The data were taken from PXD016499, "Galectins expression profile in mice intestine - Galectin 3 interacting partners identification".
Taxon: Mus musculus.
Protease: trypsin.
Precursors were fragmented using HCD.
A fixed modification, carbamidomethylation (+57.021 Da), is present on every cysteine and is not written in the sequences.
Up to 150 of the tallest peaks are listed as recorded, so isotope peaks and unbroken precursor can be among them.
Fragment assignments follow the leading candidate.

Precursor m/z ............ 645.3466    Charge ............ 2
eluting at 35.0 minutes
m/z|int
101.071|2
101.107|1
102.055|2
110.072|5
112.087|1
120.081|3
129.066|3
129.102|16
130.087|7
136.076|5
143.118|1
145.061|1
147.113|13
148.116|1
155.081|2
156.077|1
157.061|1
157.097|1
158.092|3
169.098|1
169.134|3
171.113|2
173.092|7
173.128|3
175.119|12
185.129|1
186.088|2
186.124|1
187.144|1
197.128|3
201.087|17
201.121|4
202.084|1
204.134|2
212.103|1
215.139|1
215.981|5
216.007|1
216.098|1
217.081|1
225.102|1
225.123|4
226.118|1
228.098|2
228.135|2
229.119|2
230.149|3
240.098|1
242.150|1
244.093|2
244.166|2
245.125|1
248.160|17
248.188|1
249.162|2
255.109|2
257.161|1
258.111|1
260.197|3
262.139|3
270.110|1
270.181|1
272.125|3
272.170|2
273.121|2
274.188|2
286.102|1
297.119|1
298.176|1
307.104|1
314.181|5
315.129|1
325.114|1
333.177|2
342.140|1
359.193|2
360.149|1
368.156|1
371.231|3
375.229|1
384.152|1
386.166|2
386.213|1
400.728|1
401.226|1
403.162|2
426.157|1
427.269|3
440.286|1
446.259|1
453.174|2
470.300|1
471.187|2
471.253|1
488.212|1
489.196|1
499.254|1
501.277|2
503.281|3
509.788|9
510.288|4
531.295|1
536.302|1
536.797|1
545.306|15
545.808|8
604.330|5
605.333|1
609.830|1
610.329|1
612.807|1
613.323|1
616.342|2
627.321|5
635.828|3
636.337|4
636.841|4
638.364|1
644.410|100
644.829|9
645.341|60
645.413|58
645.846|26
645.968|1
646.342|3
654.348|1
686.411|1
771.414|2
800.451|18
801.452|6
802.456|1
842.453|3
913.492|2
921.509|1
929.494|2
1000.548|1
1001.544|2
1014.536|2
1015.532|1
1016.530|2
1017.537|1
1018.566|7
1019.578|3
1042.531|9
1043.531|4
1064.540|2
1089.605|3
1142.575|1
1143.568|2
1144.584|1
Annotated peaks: 147.113: y1 +K | 248.160: y2 +T | 921.509: y7 | 1018.566: y8 +P | 509.788: y8^2 | 1089.605: y9 +A | 545.306: y9^2 | 609.830: y10^2 +E | 201.087: b2 +AE | 272.125: b3 +A | 638.364: b6 +PLR | 913.492: b8 +QF | 1042.531: b9 +E | 129.102: y1-H2O | 130.087: y1-NH3 | 230.149: y2-H2O | 359.193: y3-H2O | 1000.548: y8-H2O | 1001.544: y8-NH3 | 501.277: y8-NH3^2 | 536.302: y9-H2O^2 | 536.797: y9-NH3^2 | 173.092: a2 | 1014.536: a9 | 636.337: precursor-H2O^2 | 771.414: internal PLRQFE | 101.071: imm Q | 101.107: imm K | 102.055: imm E | 112.087: imm R-NH3 | 120.081: imm F | 148.116: y1 isotope | 249.162: y2 isotope | 510.288: y8^2 isotope | 545.808: y9^2 isotope | 610.329: y10^2 isotope | 636.841: precursor-H2O^2 isotope | 1015.532: a9 isotope | 1019.578: y8 isotope | 1043.531: b9 isotope
Likeliest peptide: AEAPLRQFETK
Assignment confidence: very high
Could also be: none close
Formula: C57H92N16O18
Monoisotopic mass: 1288.6776 Da
Precursor error: +0.8 ppm
Bonds covered: 8 of 10
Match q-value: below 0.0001
Protein match: Microsomal triglyceride transfer protein large subunit (Mttp, O08601)
Residues: 832-842
Organism: Mus musculus
Order not fixed by the main ion series: L5-R6, Q7-F8